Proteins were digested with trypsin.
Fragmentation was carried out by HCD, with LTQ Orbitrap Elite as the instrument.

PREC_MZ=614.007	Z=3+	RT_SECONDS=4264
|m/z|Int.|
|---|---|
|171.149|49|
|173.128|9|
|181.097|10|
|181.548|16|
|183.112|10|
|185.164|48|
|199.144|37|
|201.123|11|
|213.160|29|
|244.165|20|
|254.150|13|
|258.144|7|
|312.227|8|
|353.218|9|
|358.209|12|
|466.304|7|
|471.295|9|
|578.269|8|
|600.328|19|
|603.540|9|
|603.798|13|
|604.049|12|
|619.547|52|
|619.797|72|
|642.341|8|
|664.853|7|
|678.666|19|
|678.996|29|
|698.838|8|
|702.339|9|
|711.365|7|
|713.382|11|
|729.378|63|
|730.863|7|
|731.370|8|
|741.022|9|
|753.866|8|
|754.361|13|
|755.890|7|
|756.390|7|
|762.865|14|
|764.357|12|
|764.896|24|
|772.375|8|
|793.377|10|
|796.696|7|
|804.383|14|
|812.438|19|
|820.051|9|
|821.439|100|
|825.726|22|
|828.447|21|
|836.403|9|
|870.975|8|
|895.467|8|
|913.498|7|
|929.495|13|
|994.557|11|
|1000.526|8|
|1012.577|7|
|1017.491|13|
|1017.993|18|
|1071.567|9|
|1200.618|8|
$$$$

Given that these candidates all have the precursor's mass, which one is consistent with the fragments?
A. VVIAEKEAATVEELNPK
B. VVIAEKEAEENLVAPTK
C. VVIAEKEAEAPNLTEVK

Candidate A.

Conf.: 0.99
Fragment ions: 821.439 (y(15)^2); 729.378 (y(6)); 171.149 (a(2)); 185.164 (VI-28 internal); 199.144 (b(2)); 213.160 (VI internal); 764.896 (y(14)^2); 828.447 (y(7)); 244.165 (y(2)); 812.438 (y(15)-18^2); 600.328 (y(5)); 929.495 (y(8)); 358.209 (y(3)); 201.123 (TV internal); 994.557 (b(10)-18); 183.112 (TV-18 internal); 471.295 (y(4)); 1071.567 (y(10)); 173.128 (TV-28 internal); 1200.618 (y(11)); 312.227 (b(3)); 1000.526 (y(9)); 870.975 (y(16)^2); 664.853 (y(12)^2); 1012.577 (b(10)); 258.144 (EK internal); 756.390 (y(14)-17^2); 711.365 (y(6)-18); 755.890 (y(14)-18^2)